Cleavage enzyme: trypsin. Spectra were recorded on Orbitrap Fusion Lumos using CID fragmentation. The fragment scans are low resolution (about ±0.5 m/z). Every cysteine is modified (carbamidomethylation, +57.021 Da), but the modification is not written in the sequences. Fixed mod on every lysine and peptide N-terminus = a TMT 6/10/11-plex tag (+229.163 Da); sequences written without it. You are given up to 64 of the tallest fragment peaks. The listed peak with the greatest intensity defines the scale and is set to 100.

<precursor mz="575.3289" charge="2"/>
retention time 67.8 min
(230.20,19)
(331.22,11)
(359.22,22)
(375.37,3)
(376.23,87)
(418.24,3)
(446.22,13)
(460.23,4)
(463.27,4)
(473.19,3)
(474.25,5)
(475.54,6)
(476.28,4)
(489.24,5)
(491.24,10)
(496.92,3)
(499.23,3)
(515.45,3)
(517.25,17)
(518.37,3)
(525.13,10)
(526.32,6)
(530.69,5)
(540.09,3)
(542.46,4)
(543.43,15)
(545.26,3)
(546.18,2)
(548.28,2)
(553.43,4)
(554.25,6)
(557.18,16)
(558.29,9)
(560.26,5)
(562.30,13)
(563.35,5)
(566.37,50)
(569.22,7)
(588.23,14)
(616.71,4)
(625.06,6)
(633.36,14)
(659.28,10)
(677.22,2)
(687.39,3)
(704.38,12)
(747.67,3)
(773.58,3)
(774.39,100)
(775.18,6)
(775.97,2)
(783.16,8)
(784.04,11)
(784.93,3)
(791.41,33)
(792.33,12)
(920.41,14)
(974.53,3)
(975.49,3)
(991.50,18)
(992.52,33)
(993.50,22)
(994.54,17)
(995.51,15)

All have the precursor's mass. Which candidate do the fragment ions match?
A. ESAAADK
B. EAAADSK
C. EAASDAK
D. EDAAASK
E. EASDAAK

Option A.

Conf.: 99%
Interpreted peaks: 331.22: a1 | 359.22: b1 | 376.23: y1 | 418.24: a2 | 446.22: b2 | 473.19: y2-H2O | 474.25: y2-NH3 | 489.24: a3 | 491.24: y2 | 499.23: b3-H2O | 517.25: b3 | 518.37: b3 M+1 | 545.26: y3-NH3 | 560.26: a4 | 562.30: y3 | 563.35: y3 M+1 | 566.37: p-H2O++ | 588.23: b4 | 633.36: y4 | 659.28: b5 | 687.39: y5-NH3 | 704.38: y5 | 774.39: b6 | 791.41: y6 | 792.33: y6 M+1